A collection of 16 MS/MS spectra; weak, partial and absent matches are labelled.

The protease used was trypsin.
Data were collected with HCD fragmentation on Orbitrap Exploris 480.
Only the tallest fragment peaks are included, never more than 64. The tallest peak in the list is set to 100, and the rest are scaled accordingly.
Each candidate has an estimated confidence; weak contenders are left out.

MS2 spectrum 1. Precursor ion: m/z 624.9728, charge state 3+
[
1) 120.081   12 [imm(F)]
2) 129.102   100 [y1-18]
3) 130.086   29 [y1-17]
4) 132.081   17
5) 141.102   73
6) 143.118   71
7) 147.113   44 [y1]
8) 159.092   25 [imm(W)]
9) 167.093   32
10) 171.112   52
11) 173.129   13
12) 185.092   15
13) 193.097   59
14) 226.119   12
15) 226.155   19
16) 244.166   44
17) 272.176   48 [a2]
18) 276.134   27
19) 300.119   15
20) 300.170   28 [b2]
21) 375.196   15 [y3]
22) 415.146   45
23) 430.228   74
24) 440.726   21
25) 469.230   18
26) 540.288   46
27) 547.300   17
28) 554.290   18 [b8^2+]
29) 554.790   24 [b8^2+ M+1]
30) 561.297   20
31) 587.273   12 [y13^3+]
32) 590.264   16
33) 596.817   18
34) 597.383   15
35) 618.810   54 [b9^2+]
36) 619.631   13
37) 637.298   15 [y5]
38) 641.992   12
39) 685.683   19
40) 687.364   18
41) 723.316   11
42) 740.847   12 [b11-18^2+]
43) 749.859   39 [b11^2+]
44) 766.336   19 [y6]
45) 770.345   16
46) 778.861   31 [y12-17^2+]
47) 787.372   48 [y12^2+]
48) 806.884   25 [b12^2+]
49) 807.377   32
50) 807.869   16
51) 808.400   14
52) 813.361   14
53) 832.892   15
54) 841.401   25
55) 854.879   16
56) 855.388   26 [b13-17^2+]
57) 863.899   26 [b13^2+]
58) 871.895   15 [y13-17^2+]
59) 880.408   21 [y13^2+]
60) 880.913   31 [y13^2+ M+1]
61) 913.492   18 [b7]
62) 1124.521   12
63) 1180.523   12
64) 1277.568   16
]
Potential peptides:
* LWLERNTH[Carbamidomethyl]EFDNNK, 0.75

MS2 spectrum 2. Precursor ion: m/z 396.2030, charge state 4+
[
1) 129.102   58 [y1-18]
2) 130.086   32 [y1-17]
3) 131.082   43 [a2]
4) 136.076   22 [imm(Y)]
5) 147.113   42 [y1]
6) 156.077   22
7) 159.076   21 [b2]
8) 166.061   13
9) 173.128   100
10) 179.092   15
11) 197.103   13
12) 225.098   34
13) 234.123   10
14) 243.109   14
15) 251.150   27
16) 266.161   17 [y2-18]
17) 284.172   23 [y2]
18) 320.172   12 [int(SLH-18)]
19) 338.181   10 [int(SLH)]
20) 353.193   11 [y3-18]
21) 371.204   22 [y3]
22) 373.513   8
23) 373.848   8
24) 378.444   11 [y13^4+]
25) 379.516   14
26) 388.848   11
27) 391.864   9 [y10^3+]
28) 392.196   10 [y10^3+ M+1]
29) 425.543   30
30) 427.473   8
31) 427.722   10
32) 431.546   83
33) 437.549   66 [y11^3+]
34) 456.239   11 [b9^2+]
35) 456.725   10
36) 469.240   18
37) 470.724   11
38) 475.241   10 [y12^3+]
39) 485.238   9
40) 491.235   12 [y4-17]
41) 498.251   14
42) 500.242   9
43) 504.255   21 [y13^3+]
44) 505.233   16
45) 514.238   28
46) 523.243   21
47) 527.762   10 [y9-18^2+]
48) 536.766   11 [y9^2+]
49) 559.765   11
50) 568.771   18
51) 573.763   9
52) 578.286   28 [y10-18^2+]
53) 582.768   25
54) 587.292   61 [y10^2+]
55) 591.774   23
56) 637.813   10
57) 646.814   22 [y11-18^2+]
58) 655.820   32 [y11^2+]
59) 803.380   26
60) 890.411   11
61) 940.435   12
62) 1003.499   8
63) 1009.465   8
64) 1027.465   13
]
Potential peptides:
* ASLHTSRSAYHSHK, 0.99
Modifications: none
Chemical formula: C67H104N24O21
Precursor error: +1.3 ppm
Backbone bonds with an ion: 9 of 13
Order not shown by the fragments: S6-A9, Y10-H11

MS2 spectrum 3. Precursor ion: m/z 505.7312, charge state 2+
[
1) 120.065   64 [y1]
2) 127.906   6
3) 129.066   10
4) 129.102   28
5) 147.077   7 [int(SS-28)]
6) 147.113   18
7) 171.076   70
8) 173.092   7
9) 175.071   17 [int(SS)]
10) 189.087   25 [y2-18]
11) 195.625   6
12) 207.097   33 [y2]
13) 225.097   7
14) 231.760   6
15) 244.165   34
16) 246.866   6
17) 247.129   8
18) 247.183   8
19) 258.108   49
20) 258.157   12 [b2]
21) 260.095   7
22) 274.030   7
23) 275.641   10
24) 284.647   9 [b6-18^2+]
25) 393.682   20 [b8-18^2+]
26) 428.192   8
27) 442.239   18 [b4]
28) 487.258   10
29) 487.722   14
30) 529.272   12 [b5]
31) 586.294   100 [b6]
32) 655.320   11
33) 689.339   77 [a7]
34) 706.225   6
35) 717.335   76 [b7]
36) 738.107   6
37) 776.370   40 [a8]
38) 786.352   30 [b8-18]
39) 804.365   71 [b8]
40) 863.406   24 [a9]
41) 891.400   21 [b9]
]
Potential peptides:
* RTPSSGMSST, 0.99
Modifications: none
Chemical formula: C38H67N13O17S
Precursor error: -2.0 ppm
Backbone bonds with an ion: 7 of 9
Order not shown by the fragments: R1-T2, P3-S4

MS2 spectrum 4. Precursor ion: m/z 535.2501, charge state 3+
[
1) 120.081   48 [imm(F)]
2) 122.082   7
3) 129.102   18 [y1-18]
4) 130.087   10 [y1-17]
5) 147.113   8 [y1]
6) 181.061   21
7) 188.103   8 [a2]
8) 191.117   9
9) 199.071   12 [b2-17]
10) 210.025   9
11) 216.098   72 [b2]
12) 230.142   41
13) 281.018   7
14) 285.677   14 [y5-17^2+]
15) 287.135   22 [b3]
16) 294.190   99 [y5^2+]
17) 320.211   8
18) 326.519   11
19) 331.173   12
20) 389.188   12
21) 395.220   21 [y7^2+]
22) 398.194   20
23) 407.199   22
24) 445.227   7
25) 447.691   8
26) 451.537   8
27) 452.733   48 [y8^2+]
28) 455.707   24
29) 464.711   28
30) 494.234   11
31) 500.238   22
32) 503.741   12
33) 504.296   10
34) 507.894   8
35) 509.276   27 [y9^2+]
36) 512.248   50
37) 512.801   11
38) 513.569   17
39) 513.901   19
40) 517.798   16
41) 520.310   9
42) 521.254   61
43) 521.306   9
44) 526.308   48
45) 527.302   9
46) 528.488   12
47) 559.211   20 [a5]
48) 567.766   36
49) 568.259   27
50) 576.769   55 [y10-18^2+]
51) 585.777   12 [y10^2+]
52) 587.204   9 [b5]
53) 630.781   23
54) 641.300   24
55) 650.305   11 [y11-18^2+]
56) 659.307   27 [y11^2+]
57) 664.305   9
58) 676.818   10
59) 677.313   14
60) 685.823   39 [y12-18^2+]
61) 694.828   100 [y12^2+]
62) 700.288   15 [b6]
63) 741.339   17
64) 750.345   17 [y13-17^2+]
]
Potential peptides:
* SQAFELDSDARRGK plus an aluminium ion in place of three protons (+23.958 Da), site not determined, 0.90

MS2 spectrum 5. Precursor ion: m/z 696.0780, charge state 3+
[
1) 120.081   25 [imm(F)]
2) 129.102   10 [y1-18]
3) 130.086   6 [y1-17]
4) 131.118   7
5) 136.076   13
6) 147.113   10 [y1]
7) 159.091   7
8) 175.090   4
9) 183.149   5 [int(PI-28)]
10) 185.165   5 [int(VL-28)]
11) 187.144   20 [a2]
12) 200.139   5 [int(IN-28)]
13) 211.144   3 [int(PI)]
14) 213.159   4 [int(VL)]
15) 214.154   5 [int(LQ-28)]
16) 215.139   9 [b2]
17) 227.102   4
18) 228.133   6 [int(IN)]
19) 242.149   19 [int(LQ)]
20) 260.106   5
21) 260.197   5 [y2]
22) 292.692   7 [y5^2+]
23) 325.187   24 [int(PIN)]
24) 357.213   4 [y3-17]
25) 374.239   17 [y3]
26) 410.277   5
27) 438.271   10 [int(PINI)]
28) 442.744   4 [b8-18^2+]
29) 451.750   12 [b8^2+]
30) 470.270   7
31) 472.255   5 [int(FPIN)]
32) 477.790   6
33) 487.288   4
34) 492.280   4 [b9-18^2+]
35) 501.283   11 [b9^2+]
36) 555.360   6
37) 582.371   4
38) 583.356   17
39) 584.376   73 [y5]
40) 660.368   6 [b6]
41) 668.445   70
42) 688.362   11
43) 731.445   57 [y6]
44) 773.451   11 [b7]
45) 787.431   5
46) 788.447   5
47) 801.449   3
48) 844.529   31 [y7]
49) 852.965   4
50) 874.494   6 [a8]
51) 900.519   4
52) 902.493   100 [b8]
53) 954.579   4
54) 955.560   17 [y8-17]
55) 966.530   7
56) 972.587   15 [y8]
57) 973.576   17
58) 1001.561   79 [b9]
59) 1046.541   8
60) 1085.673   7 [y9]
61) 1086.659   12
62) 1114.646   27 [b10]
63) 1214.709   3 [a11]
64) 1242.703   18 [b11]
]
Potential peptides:
* TISRTTLEVLQLFPINIK, 0.99
Modifications: none
Chemical formula: C96H164N24O27
Precursor error: -3.6 ppm
Backbone bonds with an ion: 12 of 17
Order not shown by the fragments: T1-I2, S3-T6, P14-I15

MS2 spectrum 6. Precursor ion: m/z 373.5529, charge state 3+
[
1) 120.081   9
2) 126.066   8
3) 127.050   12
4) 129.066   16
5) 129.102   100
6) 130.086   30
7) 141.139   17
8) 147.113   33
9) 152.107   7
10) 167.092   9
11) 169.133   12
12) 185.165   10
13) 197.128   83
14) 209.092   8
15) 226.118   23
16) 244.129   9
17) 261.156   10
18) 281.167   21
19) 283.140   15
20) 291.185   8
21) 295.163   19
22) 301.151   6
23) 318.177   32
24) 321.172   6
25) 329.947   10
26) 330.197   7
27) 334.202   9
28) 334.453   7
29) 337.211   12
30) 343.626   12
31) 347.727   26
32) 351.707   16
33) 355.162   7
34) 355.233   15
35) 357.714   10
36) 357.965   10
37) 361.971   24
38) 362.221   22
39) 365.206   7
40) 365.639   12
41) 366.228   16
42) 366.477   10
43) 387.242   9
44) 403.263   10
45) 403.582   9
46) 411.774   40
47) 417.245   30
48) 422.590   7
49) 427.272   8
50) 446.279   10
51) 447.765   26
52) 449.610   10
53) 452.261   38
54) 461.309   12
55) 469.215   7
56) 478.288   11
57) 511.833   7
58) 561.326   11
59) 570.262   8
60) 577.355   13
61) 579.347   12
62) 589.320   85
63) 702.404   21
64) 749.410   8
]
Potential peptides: no confident match

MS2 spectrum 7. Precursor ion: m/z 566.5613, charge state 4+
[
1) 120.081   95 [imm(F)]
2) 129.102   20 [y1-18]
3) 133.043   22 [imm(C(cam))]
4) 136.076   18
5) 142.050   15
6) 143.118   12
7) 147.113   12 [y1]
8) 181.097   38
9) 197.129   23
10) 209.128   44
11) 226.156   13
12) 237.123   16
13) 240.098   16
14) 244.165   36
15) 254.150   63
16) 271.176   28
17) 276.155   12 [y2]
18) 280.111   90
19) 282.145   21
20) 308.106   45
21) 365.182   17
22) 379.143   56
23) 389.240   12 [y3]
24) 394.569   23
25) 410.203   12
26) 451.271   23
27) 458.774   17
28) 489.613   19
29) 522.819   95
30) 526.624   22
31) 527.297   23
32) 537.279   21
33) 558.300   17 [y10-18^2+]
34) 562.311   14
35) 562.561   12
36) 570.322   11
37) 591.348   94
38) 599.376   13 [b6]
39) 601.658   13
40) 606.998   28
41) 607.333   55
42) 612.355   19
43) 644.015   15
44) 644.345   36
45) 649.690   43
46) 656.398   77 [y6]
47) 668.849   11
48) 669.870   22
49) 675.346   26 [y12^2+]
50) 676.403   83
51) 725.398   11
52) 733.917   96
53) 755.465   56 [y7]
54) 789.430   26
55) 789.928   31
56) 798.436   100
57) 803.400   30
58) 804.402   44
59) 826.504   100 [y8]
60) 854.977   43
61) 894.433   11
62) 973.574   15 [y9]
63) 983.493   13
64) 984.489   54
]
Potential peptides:
* LVVSSLEALESC[Carbamidomethyl]FAVGPIIEK as its M+2 isotope, 0.90
Modifications: carbamidomethylation on C12
Chemical formula: C102H169N23O32S
Backbone bonds with an ion: 9 of 20
Order not shown by the fragments: L1-L6, E7-L9, E10-C12, G16-I18

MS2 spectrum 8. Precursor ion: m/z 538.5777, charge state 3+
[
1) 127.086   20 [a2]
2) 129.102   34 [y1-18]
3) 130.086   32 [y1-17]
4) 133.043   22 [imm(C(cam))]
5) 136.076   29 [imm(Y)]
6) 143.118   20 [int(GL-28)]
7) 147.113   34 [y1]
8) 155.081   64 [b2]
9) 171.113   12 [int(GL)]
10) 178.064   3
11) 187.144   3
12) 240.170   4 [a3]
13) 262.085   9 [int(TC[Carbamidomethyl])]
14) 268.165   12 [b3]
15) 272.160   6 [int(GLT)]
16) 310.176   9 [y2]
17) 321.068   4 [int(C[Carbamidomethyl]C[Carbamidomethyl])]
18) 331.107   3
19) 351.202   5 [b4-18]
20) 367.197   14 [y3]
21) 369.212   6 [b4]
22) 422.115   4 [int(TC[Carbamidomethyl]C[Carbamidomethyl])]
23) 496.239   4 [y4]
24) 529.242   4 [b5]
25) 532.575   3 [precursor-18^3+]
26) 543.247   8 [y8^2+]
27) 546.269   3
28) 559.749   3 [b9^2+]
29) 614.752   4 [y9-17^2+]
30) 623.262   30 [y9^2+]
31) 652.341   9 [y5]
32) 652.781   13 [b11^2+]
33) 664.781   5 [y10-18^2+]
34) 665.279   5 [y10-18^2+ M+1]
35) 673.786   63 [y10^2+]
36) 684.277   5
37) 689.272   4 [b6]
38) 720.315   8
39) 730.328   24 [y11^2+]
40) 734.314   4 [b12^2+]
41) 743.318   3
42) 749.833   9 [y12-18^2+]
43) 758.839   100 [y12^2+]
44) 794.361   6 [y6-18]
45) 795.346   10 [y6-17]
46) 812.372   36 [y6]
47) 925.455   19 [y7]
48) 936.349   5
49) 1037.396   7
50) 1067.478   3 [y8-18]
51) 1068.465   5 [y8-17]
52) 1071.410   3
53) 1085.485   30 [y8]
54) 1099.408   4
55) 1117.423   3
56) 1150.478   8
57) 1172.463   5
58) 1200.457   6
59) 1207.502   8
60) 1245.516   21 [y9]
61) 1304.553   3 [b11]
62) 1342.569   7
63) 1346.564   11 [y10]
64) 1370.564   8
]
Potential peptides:
* PGLTC[Carbamidomethyl]C[Carbamidomethyl]IC[Carbamidomethyl]REGYK, 0.99
Modifications: carbamidomethylation on C5, carbamidomethylation on C6 and carbamidomethylation on C8
Chemical formula: C66H108N20O21S3
Precursor error: -2.9 ppm
Backbone bonds with an ion: 12 of 12
Order not shown by the fragments: none

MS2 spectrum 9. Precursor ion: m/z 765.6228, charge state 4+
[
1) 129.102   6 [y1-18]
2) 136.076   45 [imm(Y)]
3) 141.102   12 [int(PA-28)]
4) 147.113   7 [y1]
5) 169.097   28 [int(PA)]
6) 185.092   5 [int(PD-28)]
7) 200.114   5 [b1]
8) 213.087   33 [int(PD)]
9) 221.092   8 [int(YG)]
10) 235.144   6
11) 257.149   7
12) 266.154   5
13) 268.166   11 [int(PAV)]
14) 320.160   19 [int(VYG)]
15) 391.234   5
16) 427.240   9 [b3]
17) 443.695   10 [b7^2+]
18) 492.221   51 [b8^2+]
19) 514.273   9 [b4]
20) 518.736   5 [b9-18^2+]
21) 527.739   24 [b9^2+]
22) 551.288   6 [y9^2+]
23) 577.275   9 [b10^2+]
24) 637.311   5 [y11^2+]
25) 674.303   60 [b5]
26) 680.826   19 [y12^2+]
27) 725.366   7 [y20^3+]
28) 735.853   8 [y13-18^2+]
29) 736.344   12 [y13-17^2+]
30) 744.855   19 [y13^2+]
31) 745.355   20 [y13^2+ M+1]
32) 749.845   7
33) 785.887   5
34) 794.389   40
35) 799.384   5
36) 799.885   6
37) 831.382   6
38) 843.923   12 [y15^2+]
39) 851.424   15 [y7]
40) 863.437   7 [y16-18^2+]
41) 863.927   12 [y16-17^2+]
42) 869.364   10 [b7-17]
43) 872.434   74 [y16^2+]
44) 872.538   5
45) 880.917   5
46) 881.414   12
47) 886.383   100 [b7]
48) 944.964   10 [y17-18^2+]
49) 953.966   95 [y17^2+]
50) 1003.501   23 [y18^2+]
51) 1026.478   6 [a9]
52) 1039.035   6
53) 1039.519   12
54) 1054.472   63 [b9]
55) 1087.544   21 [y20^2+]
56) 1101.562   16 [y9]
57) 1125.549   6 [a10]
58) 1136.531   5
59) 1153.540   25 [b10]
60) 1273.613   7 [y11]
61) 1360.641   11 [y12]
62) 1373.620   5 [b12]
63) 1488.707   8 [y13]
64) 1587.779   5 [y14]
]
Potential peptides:
* [Carbamyl]-RVQSC[Carbamidomethyl]PDPAVYGVVQSGDHIGRTC[Carbamidomethyl]MVK, 0.70

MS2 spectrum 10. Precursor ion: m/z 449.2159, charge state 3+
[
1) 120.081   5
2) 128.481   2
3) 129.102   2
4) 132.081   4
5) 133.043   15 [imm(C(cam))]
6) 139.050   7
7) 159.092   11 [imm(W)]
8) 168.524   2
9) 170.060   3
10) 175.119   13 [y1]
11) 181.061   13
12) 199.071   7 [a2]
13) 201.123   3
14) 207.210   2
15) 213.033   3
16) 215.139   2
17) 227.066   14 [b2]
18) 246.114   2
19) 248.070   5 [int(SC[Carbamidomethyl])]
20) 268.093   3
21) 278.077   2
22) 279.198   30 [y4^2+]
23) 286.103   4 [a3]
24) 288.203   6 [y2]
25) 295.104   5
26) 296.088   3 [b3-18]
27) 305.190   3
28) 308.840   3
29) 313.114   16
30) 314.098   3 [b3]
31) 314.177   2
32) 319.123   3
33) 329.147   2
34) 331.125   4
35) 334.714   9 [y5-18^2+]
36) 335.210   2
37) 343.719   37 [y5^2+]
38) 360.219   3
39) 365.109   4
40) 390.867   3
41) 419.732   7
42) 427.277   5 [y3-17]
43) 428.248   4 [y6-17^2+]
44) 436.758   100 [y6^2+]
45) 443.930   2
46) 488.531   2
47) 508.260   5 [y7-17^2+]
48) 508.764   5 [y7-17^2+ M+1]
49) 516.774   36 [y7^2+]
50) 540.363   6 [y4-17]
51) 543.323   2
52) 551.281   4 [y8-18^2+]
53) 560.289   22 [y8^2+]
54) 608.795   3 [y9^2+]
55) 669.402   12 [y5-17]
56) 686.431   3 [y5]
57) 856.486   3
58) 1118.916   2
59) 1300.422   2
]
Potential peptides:
* ED[Dehydrated]SC[Carbamidomethyl]WELRLR, 0.75
* EDS[Dehydrated]C[Carbamidomethyl]WELRLR, 0.05
* E[Dehydrated]DSC[Carbamidomethyl]WELRLR, 0.05

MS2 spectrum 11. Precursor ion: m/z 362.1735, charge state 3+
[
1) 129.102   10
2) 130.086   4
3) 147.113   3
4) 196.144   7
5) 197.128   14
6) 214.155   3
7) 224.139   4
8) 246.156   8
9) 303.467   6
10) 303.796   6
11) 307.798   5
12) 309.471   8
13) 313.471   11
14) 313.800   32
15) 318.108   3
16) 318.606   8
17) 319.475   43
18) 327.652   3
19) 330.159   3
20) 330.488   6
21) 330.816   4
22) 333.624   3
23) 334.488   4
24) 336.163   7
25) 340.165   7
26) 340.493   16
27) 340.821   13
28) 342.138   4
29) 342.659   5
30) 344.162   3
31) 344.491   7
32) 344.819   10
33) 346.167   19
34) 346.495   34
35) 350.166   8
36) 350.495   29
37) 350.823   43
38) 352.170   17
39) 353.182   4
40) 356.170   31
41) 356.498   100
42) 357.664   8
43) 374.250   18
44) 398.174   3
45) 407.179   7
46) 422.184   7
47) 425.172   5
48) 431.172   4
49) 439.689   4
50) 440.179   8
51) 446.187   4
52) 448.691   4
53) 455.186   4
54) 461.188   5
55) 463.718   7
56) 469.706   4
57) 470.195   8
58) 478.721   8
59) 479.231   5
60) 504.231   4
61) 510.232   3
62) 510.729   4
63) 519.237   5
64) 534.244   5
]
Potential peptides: no confident match

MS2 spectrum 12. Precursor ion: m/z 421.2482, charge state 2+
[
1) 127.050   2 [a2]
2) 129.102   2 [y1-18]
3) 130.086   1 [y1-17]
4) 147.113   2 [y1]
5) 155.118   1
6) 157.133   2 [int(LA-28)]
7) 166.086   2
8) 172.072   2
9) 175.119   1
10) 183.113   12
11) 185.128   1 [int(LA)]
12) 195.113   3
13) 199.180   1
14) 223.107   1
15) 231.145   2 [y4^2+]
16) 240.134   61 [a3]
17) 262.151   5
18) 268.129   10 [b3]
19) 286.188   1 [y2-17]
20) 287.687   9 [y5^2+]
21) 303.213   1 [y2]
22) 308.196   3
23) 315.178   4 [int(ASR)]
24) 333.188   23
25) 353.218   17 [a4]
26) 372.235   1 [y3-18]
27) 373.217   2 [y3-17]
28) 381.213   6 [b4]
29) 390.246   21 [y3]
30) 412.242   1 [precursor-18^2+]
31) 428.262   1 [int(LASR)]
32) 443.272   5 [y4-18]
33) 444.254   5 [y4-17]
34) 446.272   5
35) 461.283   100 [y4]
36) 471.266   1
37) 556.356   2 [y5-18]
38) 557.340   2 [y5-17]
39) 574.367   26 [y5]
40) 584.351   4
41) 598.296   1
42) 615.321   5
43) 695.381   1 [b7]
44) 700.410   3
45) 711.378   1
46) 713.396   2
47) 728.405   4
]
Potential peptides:
* GN[Ammonia-loss]ILASRK, 0.60

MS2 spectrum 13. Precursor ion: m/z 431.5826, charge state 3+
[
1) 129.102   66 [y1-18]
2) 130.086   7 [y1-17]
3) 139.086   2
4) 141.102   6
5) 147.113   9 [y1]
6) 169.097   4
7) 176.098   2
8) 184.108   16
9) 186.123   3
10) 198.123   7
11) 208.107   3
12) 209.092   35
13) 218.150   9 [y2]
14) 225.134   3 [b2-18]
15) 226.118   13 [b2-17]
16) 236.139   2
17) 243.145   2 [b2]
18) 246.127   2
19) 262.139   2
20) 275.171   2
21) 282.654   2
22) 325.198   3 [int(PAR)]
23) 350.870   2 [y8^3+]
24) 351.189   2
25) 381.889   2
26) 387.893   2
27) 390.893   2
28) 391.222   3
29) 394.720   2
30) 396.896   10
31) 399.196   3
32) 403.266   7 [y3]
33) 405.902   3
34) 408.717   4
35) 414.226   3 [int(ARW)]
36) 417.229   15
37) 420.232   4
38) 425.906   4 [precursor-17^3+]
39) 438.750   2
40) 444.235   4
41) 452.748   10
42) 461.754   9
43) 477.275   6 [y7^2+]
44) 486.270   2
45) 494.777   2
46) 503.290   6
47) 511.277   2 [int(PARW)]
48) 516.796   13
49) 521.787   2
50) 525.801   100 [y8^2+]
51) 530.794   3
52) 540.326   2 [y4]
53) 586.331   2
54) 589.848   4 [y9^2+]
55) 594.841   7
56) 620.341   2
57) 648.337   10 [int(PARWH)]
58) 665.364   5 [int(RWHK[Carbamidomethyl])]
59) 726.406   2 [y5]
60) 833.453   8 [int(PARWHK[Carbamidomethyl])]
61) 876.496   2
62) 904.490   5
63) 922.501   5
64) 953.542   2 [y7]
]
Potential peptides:
* NKPARWHK[Carbamidomethyl]AK, 0.60
* NKPARWH[Carbamidomethyl]KAK, 0.10

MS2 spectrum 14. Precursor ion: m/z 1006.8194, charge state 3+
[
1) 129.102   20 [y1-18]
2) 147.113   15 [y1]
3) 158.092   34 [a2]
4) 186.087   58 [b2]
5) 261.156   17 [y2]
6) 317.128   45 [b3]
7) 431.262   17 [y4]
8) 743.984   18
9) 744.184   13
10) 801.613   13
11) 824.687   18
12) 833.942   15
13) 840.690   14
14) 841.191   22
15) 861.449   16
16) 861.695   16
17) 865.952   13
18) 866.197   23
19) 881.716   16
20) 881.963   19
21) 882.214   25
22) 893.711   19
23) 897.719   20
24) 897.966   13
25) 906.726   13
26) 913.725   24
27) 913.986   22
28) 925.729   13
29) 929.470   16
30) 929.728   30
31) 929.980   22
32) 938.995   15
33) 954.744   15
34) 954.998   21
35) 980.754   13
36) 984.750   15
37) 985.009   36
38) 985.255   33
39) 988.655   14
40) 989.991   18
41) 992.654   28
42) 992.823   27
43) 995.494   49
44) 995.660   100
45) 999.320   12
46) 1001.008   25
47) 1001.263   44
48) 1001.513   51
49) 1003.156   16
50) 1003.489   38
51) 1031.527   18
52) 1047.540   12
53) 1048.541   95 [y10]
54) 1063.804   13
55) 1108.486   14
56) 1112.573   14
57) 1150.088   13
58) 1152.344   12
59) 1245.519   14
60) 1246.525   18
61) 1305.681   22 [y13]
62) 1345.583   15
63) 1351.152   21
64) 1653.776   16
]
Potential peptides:
* NAMPVFEYKEENC[Carbamidomethyl]VSGLPNGYSVAVNK as its M+2 isotope, 0.70
* NAMPVFEYKEEN[Deamidated]C[Carbamidomethyl]VSGLPNGYSVAVNK as its M+1 isotope, 0.20

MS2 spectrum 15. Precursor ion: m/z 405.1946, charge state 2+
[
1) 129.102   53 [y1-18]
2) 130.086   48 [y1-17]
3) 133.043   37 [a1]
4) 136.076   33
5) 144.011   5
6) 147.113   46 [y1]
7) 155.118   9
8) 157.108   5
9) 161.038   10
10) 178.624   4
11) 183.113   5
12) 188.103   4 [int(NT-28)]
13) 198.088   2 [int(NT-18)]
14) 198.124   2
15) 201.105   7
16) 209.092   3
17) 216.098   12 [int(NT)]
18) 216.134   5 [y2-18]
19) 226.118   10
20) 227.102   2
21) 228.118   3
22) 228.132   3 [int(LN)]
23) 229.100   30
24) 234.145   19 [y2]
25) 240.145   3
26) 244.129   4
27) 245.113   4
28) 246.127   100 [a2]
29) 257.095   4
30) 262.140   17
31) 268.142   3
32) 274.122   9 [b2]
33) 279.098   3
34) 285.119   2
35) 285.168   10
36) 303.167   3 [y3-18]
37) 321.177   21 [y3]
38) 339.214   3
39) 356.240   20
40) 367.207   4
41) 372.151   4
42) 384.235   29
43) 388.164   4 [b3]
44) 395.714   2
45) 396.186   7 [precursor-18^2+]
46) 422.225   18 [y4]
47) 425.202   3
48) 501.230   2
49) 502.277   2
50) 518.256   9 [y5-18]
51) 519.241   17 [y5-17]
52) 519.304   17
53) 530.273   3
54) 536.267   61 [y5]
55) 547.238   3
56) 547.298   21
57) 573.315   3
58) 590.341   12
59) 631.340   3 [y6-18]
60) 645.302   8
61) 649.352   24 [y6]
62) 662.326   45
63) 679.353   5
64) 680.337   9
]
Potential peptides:
* C[Carbamidomethyl]LNTSSK, 0.99
Modifications: carbamidomethylation on C1
Chemical formula: C31H56N10O13S
Precursor error: -0.3 ppm
Backbone bonds with an ion: 6 of 6
Order not shown by the fragments: none

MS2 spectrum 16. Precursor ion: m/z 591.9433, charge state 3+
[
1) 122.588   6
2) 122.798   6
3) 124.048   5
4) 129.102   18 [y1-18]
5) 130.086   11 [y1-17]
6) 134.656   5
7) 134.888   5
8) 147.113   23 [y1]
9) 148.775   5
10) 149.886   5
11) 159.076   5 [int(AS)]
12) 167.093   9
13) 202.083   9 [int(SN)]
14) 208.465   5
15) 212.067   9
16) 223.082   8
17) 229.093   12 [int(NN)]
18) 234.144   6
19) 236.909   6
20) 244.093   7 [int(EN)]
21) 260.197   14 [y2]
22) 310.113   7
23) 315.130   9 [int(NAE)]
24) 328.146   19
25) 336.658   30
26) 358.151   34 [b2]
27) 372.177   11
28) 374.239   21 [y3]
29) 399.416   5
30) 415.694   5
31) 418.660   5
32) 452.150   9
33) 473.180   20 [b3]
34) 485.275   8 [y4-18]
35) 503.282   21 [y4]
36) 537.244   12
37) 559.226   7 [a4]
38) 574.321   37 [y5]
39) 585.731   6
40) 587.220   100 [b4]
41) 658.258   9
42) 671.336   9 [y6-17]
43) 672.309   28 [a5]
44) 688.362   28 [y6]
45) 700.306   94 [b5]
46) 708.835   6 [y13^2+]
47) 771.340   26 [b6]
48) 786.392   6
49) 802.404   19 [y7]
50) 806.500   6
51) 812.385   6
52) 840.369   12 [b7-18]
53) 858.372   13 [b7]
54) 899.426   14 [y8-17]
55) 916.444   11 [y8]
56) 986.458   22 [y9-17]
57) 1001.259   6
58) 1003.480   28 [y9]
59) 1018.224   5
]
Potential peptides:
* [Carbamidomethyl]-YHDNIASNNNAENLK, 0.70